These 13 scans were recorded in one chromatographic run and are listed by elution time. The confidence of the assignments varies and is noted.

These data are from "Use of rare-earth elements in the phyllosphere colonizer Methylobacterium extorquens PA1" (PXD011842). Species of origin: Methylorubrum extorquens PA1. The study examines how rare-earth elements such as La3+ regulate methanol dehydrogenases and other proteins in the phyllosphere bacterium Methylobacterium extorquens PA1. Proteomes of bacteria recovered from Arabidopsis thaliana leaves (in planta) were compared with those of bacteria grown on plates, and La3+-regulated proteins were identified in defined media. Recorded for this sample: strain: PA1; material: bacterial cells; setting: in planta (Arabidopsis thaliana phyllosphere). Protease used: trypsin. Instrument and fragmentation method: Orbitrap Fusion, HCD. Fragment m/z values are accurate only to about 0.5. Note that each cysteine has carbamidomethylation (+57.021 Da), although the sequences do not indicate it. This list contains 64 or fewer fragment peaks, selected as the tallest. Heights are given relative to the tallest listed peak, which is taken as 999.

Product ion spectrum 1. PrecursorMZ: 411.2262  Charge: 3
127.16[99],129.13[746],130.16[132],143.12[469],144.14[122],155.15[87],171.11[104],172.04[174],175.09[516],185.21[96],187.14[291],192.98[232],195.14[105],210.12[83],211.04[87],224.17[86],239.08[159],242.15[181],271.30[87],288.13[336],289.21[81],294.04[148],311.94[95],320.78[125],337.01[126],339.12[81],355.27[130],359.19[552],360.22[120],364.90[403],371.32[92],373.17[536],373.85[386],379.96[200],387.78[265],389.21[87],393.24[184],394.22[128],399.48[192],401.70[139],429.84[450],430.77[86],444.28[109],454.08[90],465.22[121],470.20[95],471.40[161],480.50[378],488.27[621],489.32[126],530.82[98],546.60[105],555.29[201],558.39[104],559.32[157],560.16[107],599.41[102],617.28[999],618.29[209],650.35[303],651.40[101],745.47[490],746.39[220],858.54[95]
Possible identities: {"NGTTLKEEALR": 0.99}
Backbone bonds with an ion: 10 of 10
Protein: Fumarate hydratase class II (fumC, A0AAX3W8Y6)
Measured neutral mass: 1230.657 Da
Peak annotations:
| m/z | ion |
|---|---|
| 175.09 | y1 |
| 288.13 | y2 |
| 359.19 | y3 |
| 488.27 | y4 |
| 617.28 | y5 |
| 745.47 | y6 |
| 858.54 | y7 |
| 429.84 | y7^2 |
| 480.50 | y8^2 |
| 530.82 | y9^2 |
| 559.32 | y10^2 |
| 172.04 | b2 |
| 373.17 | y6^2 or b7^2 |
| 470.20 | y4-H2O or b5-NH3 |
| 360.22 | y3+i |
| 489.32 | y4+i |
| 618.29 | y5+i |
| 746.39 | y6+i |

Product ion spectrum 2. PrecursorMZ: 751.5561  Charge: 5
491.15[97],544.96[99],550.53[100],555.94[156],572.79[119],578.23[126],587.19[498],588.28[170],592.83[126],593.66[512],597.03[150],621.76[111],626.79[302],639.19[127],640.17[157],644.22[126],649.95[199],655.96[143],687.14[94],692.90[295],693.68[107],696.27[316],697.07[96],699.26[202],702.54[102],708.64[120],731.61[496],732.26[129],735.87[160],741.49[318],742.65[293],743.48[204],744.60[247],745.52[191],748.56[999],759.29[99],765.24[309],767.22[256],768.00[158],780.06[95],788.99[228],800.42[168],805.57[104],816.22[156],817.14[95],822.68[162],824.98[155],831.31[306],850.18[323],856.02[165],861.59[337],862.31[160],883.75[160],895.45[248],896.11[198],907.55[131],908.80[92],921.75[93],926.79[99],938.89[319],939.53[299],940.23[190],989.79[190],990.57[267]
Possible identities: {"KPDEAVGSPGPHPAGGGHQTSEQAAITGQGSGGRSDAER": 0.99}
Backbone bonds with an ion: 5 of 38
Measured neutral mass: 3752.744 Da
Peak annotations:
| m/z | ion |
|---|---|
| 731.61 | y15^2 |
| 938.89 | y19^2 |
| 989.79 | y20^2 |
| 861.59 | y27^3 |
| 741.49 | b23^3 |
| 765.24 | b24^3 |
| 626.79 | b20^3 or y19^3 |

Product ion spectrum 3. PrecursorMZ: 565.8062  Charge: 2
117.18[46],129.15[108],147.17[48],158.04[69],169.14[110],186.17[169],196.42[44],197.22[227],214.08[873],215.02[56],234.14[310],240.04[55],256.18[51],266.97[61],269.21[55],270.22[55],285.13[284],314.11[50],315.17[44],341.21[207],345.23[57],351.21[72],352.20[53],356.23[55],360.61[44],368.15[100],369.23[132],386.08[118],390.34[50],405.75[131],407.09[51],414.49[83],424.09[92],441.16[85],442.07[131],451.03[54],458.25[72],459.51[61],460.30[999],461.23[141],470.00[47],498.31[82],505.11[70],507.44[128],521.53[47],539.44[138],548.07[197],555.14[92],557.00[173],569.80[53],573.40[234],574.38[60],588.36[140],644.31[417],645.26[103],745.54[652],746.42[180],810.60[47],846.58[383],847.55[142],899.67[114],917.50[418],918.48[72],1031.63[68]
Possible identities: {"VNATTALPESK": 0.99}
Backbone bonds with an ion: 9 of 10
Measured neutral mass: 1129.598 Da
Peak annotations:
| m/z | ion |
|---|---|
| 147.17 | y1 |
| 234.14 | y2 |
| 460.30 | y4 |
| 573.40 | y5 |
| 644.31 | y6 |
| 745.54 | y7 |
| 846.58 | y8 |
| 424.09 | y8^2 |
| 917.50 | y9 |
| 1031.63 | y10 |
| 214.08 | b2 |
| 285.13 | b3 |
| 386.08 | b4 |
| 129.15 | y1-H2O |
| 345.23 | y3-H2O |
| 507.44 | y10-H2O^2 |
| 197.22 | b2-NH3 |
| 368.15 | b4-H2O |
| 369.23 | b4-NH3 |
| 186.17 | a2 |
| 557.00 | precursor-H2O^2 |
| 461.23 | y4+i |
| 574.38 | y5+i |
| 645.26 | y6+i |
| 746.42 | y7+i |
| 847.55 | y8+i |
| 918.48 | y9+i |

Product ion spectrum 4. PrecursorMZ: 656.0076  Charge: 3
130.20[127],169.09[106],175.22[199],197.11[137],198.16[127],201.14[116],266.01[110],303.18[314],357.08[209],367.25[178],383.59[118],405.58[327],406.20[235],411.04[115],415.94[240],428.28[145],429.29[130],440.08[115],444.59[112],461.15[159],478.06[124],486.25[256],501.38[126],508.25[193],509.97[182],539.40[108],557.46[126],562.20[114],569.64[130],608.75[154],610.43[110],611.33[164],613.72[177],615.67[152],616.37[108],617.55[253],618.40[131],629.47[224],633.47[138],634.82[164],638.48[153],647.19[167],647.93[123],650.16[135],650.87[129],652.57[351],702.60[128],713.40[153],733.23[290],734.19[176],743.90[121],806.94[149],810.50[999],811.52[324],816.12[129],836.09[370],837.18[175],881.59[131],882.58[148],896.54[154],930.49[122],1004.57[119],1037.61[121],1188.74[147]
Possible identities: {"M(+15.99)QGAVTEPVVQPPPTDKR": 0.90}
Backbone bonds with an ion: 7 of 17
Measured neutral mass: 1965.001 Da
Peak annotations:
| m/z | ion |
|---|---|
| 175.22 | y1 |
| 303.18 | y2 |
| 616.37 | y5 |
| 713.40 | y6 |
| 810.50 | y7 |
| 405.58 | y7^2 |
| 1037.61 | y9 |
| 617.55 | y11^2 |
| 733.23 | b7 |
| 896.54 | b17^2 |
| 501.38 | y4-H2O |
| 486.25 | b5-NH3 |
| 650.16 | precursor-H2O^3 |
| 734.19 | b7+i |
| 811.52 | y7+i |

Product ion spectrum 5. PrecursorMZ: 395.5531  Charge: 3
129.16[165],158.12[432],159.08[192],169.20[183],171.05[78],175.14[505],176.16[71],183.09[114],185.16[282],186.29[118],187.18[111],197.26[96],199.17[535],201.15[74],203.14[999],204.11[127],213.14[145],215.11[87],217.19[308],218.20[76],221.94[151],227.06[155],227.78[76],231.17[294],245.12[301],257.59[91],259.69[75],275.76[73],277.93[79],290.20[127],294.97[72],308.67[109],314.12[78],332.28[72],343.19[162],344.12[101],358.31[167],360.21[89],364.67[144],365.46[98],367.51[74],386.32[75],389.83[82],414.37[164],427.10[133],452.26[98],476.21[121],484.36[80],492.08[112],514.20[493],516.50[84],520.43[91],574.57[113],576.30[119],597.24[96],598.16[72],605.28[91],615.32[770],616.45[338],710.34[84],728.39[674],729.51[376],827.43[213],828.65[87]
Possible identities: {"ILMVLTSHDR": 0.99}
Backbone bonds with an ion: 7 of 9
Protein: Type 1 glutamine amidotransferase domain-containing protein (KEC54_25190, A0AAX3WDL7)
Measured neutral mass: 1183.637 Da
Peak annotations:
| m/z | ion |
|---|---|
| 175.14 | y1 |
| 290.20 | y2 |
| 427.10 | y3 |
| 514.20 | y4 |
| 257.59 | y4^2 |
| 615.32 | y5 |
| 728.39 | y6 |
| 364.67 | y6^2 |
| 827.43 | y7 |
| 414.37 | y7^2 |
| 358.31 | b3 |
| 158.12 | y1-NH3 |
| 199.17 | a2 |
| 389.83 | precursor-H2O^3 |
| 616.45 | y5+i |
| 729.51 | y6+i |

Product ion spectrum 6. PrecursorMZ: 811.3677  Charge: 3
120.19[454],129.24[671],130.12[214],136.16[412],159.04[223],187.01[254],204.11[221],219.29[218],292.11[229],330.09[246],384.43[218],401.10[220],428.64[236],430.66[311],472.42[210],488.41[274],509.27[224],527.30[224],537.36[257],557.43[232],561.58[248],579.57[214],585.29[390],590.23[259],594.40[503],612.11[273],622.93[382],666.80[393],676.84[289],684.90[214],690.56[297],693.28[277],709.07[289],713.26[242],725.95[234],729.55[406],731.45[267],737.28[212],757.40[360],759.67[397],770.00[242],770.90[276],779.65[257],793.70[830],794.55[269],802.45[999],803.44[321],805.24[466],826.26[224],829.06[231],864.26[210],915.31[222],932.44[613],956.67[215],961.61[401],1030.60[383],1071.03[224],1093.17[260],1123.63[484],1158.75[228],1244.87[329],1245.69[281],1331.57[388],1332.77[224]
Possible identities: {"YKEMYEASVSGPETFWGEHGK": 0.99}
Backbone bonds with an ion: 10 of 20
Protein: Acetyl-coenzyme A synthetase (acsA, A9W5V0)
Measured neutral mass: 2431.081 Da
Peak annotations:
| m/z | ion |
|---|---|
| 204.11 | y2 |
| 527.30 | y5 |
| 713.26 | y6 |
| 961.61 | y8 |
| 594.40 | y10^2 |
| 1244.87 | y11 |
| 622.93 | y11^2 |
| 1331.57 | y12 |
| 666.80 | y12^2 |
| 759.67 | y14^2 |
| 1071.03 | y19^2 |
| 757.40 | y20^3 |
| 292.11 | b2 |
| 915.31 | b7 |
| 129.24 | y1-H2O |
| 509.27 | y5-H2O |
| 120.19 | immonium F |
| 136.16 | immonium Y |
| 159.04 | immonium W |

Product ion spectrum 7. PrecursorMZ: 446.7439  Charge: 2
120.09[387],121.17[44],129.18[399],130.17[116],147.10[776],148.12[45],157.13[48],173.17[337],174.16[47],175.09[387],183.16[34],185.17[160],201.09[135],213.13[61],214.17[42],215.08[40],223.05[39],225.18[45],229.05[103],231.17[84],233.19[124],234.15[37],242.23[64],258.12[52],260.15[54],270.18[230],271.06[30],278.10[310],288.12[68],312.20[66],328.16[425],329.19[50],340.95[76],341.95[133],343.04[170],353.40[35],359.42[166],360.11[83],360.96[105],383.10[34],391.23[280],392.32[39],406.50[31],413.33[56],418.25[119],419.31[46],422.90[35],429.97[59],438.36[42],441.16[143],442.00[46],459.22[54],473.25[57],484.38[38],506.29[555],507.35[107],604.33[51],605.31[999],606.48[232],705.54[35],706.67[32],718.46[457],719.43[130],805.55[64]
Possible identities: {"SSIVDLMK": 0.99}
Backbone bonds with an ion: 6 of 7
Measured neutral mass: 891.473 Da
Peak annotations:
| m/z | ion |
|---|---|
| 278.10 | y2 |
| 391.23 | y3 |
| 506.29 | y4 |
| 605.31 | y5 |
| 718.46 | y6 |
| 805.55 | y7 |
| 175.09 | b2 |
| 288.12 | b3 |
| 129.18 | y1-H2O |
| 157.13 | b2-H2O |
| 270.18 | b3-H2O |
| 147.10 | y1 or a2 |
| 392.32 | y3+i |
| 507.35 | y4+i |
| 606.48 | y5+i |
| 719.43 | y6+i |

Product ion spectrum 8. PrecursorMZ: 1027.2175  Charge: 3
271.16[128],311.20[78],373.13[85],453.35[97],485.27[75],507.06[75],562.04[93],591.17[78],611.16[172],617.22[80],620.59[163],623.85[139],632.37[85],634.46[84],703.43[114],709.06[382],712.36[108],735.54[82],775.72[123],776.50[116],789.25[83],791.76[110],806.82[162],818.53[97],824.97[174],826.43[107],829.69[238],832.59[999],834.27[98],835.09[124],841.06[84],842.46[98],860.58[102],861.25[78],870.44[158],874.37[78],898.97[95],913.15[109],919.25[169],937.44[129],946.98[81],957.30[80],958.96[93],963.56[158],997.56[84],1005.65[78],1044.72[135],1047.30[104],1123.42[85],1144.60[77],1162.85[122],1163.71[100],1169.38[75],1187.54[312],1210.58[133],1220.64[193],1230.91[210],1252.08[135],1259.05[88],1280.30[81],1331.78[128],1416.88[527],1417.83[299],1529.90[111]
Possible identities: {"GAAAIHVSTGGLSTAQKIPVGPGYQVPFAER": 0.90}
Backbone bonds with an ion: 9 of 30
Measured neutral mass: 3078.631 Da
Peak annotations:
| m/z | ion |
|---|---|
| 1220.64 | y11 |
| 611.16 | y11^2 |
| 1416.88 | y13 |
| 709.06 | y13^2 |
| 1529.90 | y14 |
| 829.69 | y15^2 |
| 1187.54 | y23^2 |
| 1230.91 | y24^2 |
| 937.44 | y27^3 |
| 271.16 | b4 |
| 620.59 | b7 |
| 562.04 | b13^2 |
| 712.36 | b16^2 |
| 832.59 | b18^2 |
| 958.96 | b21^2 |
| 1417.83 | y13+i |

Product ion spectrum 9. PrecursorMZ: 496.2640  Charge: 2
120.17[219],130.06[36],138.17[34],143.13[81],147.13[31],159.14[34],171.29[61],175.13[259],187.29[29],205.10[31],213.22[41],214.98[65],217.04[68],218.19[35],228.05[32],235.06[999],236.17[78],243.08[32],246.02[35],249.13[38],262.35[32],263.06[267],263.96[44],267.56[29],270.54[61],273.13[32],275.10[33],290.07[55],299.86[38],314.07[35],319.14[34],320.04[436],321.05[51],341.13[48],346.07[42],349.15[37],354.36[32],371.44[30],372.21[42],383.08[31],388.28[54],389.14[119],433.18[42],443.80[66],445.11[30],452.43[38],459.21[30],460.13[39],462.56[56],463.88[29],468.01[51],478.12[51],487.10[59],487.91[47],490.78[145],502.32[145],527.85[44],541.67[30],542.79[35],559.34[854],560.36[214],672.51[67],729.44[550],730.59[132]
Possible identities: {"DFGLGLVDR": 0.99}
Backbone bonds with an ion: 7 of 8
Measured neutral mass: 990.513 Da
Peak annotations:
| m/z | ion |
|---|---|
| 175.13 | y1 |
| 290.07 | y2 |
| 389.14 | y3 |
| 502.32 | y4 |
| 559.34 | y5 |
| 672.51 | y6 |
| 729.44 | y7 |
| 263.06 | b2 |
| 320.04 | b3 |
| 433.18 | b4 |
| 273.13 | y2-NH3 |
| 372.21 | y3-NH3 |
| 235.06 | a2 |
| 120.17 | immonium F |
| 560.36 | y5+i |
| 730.59 | y7+i |

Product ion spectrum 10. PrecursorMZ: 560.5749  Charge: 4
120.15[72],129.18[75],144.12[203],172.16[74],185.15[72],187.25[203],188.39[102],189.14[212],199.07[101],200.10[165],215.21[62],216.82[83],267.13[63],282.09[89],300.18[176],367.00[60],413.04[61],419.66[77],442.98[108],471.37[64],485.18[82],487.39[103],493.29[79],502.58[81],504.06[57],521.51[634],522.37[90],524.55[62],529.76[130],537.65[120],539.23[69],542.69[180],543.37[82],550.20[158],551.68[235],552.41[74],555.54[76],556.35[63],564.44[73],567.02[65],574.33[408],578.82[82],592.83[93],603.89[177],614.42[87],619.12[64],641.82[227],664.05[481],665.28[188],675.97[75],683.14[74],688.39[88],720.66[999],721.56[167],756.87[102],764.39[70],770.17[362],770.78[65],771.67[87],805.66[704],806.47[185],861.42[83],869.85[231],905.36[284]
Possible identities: {"DTTLAQAVIVADKRLDLLQR": 0.99}
Backbone bonds with an ion: 8 of 19
Protein: Phosphate-specific transport system accessory protein PhoU (phoU, A0A1S1P8I1)
Measured neutral mass: 2238.270 Da
Peak annotations:
| m/z | ion |
|---|---|
| 521.51 | y8^2 |
| 578.82 | y9^2 |
| 614.42 | y10^2 |
| 720.66 | y12^2 |
| 770.17 | y13^2 |
| 805.66 | y14^2 |
| 537.65 | y14^3 |
| 869.85 | y15^2 |
| 905.36 | y16^2 |
| 603.89 | y16^3 |
| 542.69 | b11^2 |
| 199.07 | b2-H2O |
| 300.18 | b3-H2O |
| 189.14 | a2 |
| 664.05 | y11^2 or b13^2 |

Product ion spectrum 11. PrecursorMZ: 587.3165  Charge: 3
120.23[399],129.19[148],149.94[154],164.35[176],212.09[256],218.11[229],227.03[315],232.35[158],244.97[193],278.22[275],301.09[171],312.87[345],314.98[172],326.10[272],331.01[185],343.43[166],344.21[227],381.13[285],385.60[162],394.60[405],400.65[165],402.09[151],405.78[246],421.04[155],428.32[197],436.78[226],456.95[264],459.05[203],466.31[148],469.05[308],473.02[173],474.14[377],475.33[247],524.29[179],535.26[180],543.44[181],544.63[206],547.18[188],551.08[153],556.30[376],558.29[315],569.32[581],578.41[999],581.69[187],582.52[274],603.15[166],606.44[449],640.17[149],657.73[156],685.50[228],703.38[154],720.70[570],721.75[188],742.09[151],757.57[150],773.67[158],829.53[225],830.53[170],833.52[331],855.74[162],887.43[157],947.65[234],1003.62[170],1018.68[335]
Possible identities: {"ASAAEQLAANLNFGAIAK": 0.99}
Backbone bonds with an ion: 6 of 17
Protein: Protein translocase subunit SecY (secY, A0A1S1P9L0)
Measured neutral mass: 1758.928 Da
Peak annotations:
| m/z | ion |
|---|---|
| 218.11 | y2 |
| 606.44 | y6 |
| 833.52 | y8 |
| 947.65 | y9 |
| 474.14 | y9^2 |
| 1018.68 | y10 |
| 558.29 | b6 |
| 129.19 | y1-H2O |
| 581.69 | precursor-H2O^3 |
| 120.23 | immonium F |

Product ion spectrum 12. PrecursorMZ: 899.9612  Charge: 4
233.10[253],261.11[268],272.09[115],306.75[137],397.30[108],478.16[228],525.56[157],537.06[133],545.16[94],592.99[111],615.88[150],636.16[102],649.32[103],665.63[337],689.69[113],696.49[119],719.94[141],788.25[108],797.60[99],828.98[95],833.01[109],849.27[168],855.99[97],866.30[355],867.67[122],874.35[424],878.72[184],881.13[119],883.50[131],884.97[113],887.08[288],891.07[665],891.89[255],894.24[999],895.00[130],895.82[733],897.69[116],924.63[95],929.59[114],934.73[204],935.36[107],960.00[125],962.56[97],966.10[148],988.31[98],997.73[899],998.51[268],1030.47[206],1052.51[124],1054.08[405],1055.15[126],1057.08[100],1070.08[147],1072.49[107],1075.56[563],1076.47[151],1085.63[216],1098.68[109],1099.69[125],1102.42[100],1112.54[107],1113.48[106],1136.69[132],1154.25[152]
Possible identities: {"EMIYVCRPAGILSIPGVYGGLVDKMPMGALM(+15.99)NK": 0.70, "EMIYVCRPAGILSIPGVYGGLVDKMPM(+15.99)GALMNK": 0.10, "EMIYVCRPAGILSIPGVYGGLVDKM(+15.99)PMGALMNK": 0.05}
Too few site-determining ions to place the modification firmly.
Measured neutral mass: 3595.816 Da
Peak annotations under the best match:
| m/z | ion |
|---|---|
| 649.32 | y6 |
| 1136.69 | y10 |
| 997.73 | y19^2 |
| 665.63 | y19^3 |
| 1054.08 | y20^2 |
| 1154.25 | y22^2 |
| 1075.56 | y30^3 |
| 537.06 | b4 |
| 636.16 | b5 |
| 935.36 | b7-NH3 |
| 1102.42 | b9-H2O |
| 233.10 | a2 |
| 261.11 | y2 or b2 |
| 895.82 | precursor-H2O^4 |

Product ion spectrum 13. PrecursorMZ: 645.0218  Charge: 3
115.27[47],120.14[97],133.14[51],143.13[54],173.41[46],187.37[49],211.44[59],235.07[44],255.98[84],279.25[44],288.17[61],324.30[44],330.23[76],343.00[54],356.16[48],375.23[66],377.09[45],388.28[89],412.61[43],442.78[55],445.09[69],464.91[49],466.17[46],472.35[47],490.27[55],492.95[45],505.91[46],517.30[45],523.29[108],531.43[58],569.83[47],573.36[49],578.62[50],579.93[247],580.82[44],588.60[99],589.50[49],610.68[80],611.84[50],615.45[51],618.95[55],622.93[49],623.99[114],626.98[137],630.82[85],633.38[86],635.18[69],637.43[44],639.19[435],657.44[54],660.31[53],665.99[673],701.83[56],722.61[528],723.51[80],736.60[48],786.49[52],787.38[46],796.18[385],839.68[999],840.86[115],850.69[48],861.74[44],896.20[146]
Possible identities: {"AAISFLGDLIQTISDRGR": 0.99}
Backbone bonds with an ion: 9 of 17
Measured neutral mass: 1932.044 Da
Peak annotations:
| m/z | ion |
|---|---|
| 388.28 | y3 |
| 523.29 | y9^2 |
| 579.93 | y10^2 |
| 637.43 | y11^2 |
| 665.99 | y12^2 |
| 722.61 | y13^2 |
| 796.18 | y14^2 |
| 839.68 | y15^2 |
| 896.20 | y16^2 |
| 143.13 | b2 |
| 255.98 | b3 |
| 490.27 | b5 |
| 660.31 | b7 |
| 639.19 | precursor-H2O^3 |
| 120.14 | immonium F |